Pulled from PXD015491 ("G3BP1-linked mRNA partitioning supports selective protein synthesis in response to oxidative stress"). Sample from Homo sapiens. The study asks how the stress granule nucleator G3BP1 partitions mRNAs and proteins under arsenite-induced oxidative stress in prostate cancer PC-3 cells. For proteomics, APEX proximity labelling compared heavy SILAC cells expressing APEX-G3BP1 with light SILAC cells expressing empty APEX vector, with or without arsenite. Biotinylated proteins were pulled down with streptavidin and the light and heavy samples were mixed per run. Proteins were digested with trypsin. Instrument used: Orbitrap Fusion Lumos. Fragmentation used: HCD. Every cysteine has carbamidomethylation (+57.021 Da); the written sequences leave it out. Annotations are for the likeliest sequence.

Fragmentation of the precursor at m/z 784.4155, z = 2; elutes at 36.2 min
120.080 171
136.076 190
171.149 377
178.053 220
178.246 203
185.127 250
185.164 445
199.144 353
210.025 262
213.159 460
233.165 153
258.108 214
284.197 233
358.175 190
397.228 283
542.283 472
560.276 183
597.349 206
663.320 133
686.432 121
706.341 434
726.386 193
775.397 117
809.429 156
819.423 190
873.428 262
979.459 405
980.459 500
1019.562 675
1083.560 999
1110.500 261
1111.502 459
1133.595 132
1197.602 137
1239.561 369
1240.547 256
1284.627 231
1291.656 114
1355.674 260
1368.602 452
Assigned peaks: 397.228 (y4+); 597.349 (y6+ +SI); 726.386 (y7+ +E); 873.428 (y8+ +M[Oxidation]); 1083.560 (y10+ +PI); 542.283 (y10++); 1197.602 (y11+ +N); 1284.627 (y12+ +S); 1355.674 (y13+ +A); 213.159 (b2+ +VL); 284.197 (b3+ +A); 809.429 (y8-CH4SO+); 1019.562 (y10-CH4SO+); 185.164 (a2+)
Rank 1: VLASNPIM[Oxidation]ESIGNAK[Label:13C(6)15N(2)]
Match confidence: 0.99
PTMs: oxidation on M8 and a heavy SILAC label on K15
Molecular formula: C60[13C]6H114N16[15N]2O23S
Error: -0.2 ppm
Explained intensity: 43%
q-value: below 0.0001
Protein: Unconventional myosin-Va (MYO5A, Q9Y4I1)
Location: 196-210
Organism: Homo sapiens